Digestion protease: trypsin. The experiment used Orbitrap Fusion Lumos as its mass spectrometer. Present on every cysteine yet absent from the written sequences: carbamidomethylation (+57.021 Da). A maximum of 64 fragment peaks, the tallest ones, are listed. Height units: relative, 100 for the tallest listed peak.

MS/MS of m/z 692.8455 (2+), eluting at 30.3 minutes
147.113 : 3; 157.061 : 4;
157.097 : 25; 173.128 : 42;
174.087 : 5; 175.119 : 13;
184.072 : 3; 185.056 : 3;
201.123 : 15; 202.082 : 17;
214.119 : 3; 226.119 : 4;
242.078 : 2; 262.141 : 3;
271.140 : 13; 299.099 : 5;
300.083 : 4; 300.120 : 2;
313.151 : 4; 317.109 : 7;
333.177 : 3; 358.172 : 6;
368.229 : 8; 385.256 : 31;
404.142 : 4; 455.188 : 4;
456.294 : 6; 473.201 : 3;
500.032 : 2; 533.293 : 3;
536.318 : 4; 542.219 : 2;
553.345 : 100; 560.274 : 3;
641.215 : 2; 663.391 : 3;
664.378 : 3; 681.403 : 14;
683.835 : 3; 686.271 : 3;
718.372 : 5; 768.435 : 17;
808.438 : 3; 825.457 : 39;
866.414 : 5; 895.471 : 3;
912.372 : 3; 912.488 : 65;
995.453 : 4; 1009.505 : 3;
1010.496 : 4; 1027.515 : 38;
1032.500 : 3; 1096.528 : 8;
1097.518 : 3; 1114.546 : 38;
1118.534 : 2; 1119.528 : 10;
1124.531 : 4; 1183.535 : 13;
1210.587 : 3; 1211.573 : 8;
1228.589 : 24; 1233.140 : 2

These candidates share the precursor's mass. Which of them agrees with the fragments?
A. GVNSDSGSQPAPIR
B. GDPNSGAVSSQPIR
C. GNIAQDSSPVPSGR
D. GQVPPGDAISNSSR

A - GVNSDSGSQPAPIR.

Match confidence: 0.99
Marked peaks: {"175.119": "y_1", "385.256": "y_3", "456.294": "y_4", "553.345": "y_5", "681.403": "y_6", "768.435": "y_7", "825.457": "y_8", "912.488": "y_9", "1027.515": "y_10", "1114.546": "y_11", "1228.589": "y_12", "157.097": "b_2", "271.140": "b_3", "358.172": "b_4", "473.201": "b_5", "368.229": "y_3-NH3", "536.318": "y_5-NH3", "664.378": "y_6-NH3", "808.438": "y_8-NH3", "895.471": "y_9-NH3", "1009.505": "y_10-H2O", "1010.496": "y_10-NH3", "1096.528": "y_11-H2O", "1097.518": "y_11-NH3", "1211.573": "y_12-NH3", "455.188": "b_5-H2O", "542.219": "b_6-H2O", "686.271": "b_8-H2O", "912.372": "b_10-NH3", "683.835": "prec-H2O^2+", "174.087": "internal NS-CO", "184.072": "internal NS-H2O", "202.082": "internal NS", "214.119": "internal VN", "226.119": "internal QP", "299.099": "internal NSD-H2O", "313.151": "internal SQP", "317.109": "internal NSD", "404.142": "internal NSDS"}